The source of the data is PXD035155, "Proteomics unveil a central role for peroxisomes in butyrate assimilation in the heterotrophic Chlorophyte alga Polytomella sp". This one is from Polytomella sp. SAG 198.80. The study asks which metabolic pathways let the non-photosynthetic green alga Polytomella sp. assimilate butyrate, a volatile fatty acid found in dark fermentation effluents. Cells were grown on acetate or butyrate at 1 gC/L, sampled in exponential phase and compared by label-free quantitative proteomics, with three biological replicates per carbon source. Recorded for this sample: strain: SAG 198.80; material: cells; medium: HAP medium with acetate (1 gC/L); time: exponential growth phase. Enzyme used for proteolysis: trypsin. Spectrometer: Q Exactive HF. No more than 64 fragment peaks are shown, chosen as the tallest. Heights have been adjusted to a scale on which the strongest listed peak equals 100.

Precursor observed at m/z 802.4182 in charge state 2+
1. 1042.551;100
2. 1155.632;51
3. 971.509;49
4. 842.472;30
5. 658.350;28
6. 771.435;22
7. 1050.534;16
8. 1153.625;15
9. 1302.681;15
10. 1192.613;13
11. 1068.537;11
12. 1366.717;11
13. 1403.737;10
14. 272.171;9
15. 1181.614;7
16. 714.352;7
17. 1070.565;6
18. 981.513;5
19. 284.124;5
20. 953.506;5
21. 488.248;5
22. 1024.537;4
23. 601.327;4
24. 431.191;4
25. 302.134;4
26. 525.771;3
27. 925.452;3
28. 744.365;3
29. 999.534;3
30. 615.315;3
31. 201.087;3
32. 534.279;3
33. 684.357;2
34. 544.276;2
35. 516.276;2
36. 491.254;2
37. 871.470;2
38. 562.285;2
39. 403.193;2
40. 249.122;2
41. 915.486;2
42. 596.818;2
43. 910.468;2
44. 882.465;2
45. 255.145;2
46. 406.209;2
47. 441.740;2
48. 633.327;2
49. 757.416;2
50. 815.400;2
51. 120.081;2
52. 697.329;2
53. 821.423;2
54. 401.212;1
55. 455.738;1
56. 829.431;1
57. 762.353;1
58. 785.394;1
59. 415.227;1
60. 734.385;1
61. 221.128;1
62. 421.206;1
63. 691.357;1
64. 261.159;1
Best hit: AETFLAEALGLSEPR (prob. 0.99)
PTMs: none
Elemental formula: C71H114N18O24
Monoisotopic mass: 1602.8253 Da
Mass error: -2.2 ppm
Bonds covered: 12 of 14
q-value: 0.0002
Protein: Malate dehydrogenase (PPAR00522_LOCUS4260, A0A6U0UL10)
Location: 171-185
Neutral mass: 1602.822 Da
Order taken from the database: A1-E2, P14-R15
Interpreted peaks: [(1042.551, "y10"), (1155.632, "y11"), (971.509, "y9"), (842.472, "y8"), (658.350, "y6"), (771.435, "y7"), (1403.737, "y13"), (272.171, "y2"), (284.124, "b3-H2O"), (953.506, "y9-H2O"), (488.248, "y4"), (1024.537, "y10-H2O"), (601.327, "y5"), (431.191, "b4-H2O"), (302.134, "b3"), (615.315, "b6-H2O"), (201.087, "b2"), (544.276, "b5-H2O"), (562.285, "b5"), (249.122, "TF internal"), (255.145, "y2-NH3"), (633.327, "b6"), (815.400, "b8-H2O"), (120.081, "Imm-F"), (401.212, "y3"), (221.128, "TF-CO internal"), (261.159, "FL internal")]